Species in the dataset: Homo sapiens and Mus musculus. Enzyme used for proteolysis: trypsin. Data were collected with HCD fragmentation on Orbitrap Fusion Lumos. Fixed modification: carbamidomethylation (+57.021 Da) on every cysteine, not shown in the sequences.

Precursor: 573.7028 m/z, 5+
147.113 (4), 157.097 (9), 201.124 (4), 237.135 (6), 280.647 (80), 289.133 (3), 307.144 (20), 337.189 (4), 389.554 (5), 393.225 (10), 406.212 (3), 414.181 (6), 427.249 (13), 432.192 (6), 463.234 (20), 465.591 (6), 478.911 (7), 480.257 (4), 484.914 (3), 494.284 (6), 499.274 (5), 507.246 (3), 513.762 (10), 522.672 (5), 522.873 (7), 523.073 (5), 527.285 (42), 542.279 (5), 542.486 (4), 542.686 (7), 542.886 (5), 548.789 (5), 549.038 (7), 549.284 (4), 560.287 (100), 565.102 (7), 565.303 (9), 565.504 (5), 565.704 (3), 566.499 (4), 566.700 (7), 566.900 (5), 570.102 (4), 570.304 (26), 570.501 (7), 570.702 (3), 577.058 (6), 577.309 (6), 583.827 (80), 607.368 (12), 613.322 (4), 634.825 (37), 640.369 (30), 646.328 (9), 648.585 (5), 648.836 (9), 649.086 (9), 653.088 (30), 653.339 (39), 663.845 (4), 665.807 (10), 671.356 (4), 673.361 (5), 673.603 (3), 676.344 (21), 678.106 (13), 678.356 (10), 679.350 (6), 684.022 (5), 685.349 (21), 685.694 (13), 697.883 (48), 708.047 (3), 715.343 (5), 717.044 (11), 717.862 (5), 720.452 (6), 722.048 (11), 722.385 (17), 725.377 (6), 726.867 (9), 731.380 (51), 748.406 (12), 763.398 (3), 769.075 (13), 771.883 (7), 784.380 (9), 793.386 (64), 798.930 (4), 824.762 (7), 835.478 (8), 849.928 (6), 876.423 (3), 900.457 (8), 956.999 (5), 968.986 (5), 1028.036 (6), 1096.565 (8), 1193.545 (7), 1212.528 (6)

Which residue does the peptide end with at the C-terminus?
It is lysine (K).

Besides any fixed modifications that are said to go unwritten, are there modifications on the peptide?
Yes, modified as follows: carbamylation on the N-terminus.

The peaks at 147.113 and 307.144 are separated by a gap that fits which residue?
A difference of 160.031 is observed; it matches cysteine (C) with carbamidomethylation, residue mass 160.031.

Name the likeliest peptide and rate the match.
[Carbamyl]-IVHSSMTRAIETTDIISRHLPGVCK
Confidence: very likely, 90%

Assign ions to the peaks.
147.113 → y1
157.097 → b1
201.124 → internal IS
237.135 → internal VH
280.647 → y5++
289.133 → y2-H2O
307.144 → y2
337.189 → y6++
389.554 → y10+++
393.225 → b3
406.212 → y3
414.181 → internal PGVC
427.249 → y11+++
463.234 → y4
465.591 → y12+++
480.257 → b4
494.284 → internal ISRH
499.274 → y13+++
513.762 → b9++
522.672 → y23^5
522.873 → y23^5 iso1
523.073 → y23^5 iso2
527.285 → y9++
542.486 → y24^5
542.686 → y24^5 iso1
542.886 → y24^5 iso2
549.284 → b5-H2O
560.287 → y5
570.102 → parent-H2O^5
570.304 → b10++
583.827 → y10++
634.825 → b11++
640.369 → y11++
676.344 → b12-H2O++
685.349 → b12++
685.694 → b18+++
697.883 → y12++
726.867 → b13-H2O++
731.380 → b19+++
748.406 → y13++
769.075 → b20+++
784.380 → b14-H2O++
793.386 → b14++
798.930 → y14++
824.762 → y22+++
849.928 → b15++
1028.036 → b18++
1096.565 → b19++